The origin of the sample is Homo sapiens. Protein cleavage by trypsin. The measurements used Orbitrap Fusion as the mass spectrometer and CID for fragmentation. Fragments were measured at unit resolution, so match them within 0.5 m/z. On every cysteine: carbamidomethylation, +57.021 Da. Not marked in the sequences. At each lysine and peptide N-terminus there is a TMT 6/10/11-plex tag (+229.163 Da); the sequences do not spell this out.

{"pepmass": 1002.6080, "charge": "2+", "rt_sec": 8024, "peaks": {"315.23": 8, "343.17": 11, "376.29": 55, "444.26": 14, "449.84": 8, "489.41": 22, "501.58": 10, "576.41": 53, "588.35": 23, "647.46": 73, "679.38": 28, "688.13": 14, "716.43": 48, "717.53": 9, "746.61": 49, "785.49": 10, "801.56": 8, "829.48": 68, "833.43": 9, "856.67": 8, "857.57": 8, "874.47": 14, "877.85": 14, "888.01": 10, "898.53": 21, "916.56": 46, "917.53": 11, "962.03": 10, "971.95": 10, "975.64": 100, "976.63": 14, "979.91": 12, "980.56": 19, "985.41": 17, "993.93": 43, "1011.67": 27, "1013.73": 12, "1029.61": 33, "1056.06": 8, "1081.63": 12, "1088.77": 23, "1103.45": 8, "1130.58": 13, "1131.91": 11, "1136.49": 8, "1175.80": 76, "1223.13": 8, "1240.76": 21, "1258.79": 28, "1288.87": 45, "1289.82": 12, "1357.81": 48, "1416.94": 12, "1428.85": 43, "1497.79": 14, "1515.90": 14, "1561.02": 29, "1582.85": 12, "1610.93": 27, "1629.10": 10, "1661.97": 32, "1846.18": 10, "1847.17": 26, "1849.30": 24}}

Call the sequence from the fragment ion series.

Charge 2+ and m/z 1002.6080 put the neutral mass of the precursor at 2003.201 Da.

y series read C-terminus first; origin at water plus a proton (19.018):
y1 376.29: +357.27 = K(+229.16)
y2 489.41: +113.12 = L/I
y3 576.41: +87.00 = S
y4 647.46: +71.05 = A
y5 746.61: +99.15 = V
y6 874.47: +127.86 = Q
y7 975.64: +101.17 = T
y8 1088.77: +113.13 = L/I
y9 1175.80: +87.03 = S
y10 1288.87: +113.07 = L/I
y11 1416.94: +128.07 = Q
y13 1561.02: +144.08 = possibly G + S
y14 1661.97: +100.95 = T
From the end of the y ladder to the whole peptide (MH+): 342.24 = L/I with the terminal +229.16

b ions, from the N-terminus, starting at a proton (1.007):
b1 343.17: +342.16 = L/I with the terminal +229.16
b2 444.26: +101.09 = T
b4 588.35: +144.09 = possibly G + S
b5 716.43: +128.08 = Q
b6 829.48: +113.05 = L/I
b7 916.56: +87.08 = S
b8 1029.61: +113.05 = L/I
b9 1130.58: +100.97 = T
b10 1258.79: +128.21 = Q
b11 1357.81: +99.02 = V
b12 1428.85: +71.04 = A
b13 1515.90: +87.05 = S
b14 1629.10: +113.20 = L/I
Mass difference, last b ion to MH+ minus H2O: 357.10 = K(+229.16)

That gives LT[gap 144.09]QLSLTQVASLK; these steps do not settle the rest. Mass does not tell L from I, so L stands for either.

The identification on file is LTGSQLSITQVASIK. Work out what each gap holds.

The gap of 144.09 is GS, calculated 144.053.
The whole peptide comes to 2003.203 Da, against 2003.201 measured.

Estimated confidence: 99%
Identified fragments:
315.23	a1
343.17	b1
376.29	y1
444.26	b2
489.41	y2
576.41	y3
588.35	b4
647.46	y4
716.43	b5
717.53	b5 iso1
746.61	y5
801.56	a6
829.48	b6
856.67	y6-H2O
857.57	y6-NH3
874.47	y6
898.53	b7-H2O
916.56	b7
917.53	b7 iso1
975.64	y7
976.63	y7 iso1
993.93	precursor-H2O 2+
1011.67	b8-H2O
1029.61	b8
1088.77	y8
1130.58	b9
1175.80	y9
1240.76	b10-H2O
1258.79	b10
1288.87	y10
1289.82	y10 iso1
1357.81	b11
1416.94	y11
1428.85	b12
1497.79	b13-H2O
1515.90	b13
1561.02	y13
1610.93	b14-H2O
1629.10	b14
1661.97	y14